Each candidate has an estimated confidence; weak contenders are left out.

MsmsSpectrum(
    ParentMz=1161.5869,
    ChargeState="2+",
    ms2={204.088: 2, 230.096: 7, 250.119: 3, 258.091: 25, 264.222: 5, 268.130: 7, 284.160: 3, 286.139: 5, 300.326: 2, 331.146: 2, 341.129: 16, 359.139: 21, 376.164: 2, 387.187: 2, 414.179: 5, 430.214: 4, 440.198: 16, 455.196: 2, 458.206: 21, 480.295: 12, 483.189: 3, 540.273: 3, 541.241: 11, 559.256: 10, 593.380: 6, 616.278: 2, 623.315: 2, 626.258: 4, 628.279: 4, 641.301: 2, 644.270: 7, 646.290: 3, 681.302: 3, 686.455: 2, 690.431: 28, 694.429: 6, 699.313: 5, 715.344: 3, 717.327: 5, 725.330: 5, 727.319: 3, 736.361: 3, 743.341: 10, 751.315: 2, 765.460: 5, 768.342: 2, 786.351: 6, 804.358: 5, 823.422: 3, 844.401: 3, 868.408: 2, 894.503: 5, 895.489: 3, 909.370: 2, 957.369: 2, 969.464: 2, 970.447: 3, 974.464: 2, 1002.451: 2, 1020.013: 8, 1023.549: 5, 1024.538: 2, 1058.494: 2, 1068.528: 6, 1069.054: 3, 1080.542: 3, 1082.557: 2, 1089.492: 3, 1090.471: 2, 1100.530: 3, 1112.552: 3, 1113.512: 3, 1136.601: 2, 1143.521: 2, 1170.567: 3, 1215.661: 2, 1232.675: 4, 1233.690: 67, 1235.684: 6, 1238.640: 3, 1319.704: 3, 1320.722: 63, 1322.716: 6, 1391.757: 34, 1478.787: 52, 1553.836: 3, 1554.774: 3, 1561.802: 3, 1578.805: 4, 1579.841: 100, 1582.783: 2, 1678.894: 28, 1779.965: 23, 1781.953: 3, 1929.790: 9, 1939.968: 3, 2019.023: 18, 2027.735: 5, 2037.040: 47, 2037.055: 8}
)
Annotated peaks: 264.22: y2 +LK(+4), 480.30: y4 +SE, 593.38: y5 +L, 694.43: y6 +T, 765.46: y7 +A, 894.50: y8 +E, 1023.55: y9 +E, 1233.69: y11 +PL, 1320.72: y12 +S, 1391.76: y13 +A, 1478.79: y14 +S, 1579.84: y15 +T, 1678.89: y16 +V, 1779.97: y17 +T, 1939.97: y18 +C(cam), 2037.04: y19 +P, 286.14: b3 +GEV, 644.27: b6 +PC(cam)T, 743.34: b7 +V, 1002.45: b10 +TSA, 1089.49: b11 +S, 1215.66: y11-H2O, 2019.02: y19-H2O, 268.13: b3-H2O, 626.26: b6-H2O, 725.33: b7-H2O, 616.28: a6, 715.34: a7, 974.46: a10, 230.10: PC(cam)-CO internal, 258.09: PC(cam) internal, 341.13: PC(cam)T-H2O internal, 359.14: PC(cam)T internal, 458.21: VPC(cam)T internal, 559.26: PC(cam)TVT internal, 646.29: PC(cam)TVTS internal
Best match: GEVPC(cam)TVTSASPLEEATLSELK(+4) (confidence 99%)
Modifications: carbamidomethylation on C5 and a SILAC label on K22 | Calculated mass: 2321.1610 Da | Precursor mass error: -0.8 ppm | Explained intensity: 71% | Bond coverage: 16 of 21 | Protein match: ATP synthase peripheral stalk subunit OSCP, mitochondrial (ATP5PO, P48047) | Protein positions: 137-158 | Species: Homo sapiens | Precursor neutral mass: 2321.159 Da | Order not shown by the fragments: G1-V3, P12-L13, S19-E20, L21-K22

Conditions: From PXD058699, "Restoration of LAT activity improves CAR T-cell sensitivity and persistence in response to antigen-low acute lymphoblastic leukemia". The sample was prepared from Homo sapiens. The proteins were cleaved with trypsin. The mass spectrometer was Q Exactive HF-X. Fragment peaks have been charge-reduced to 1+ wherever their charge could be determined.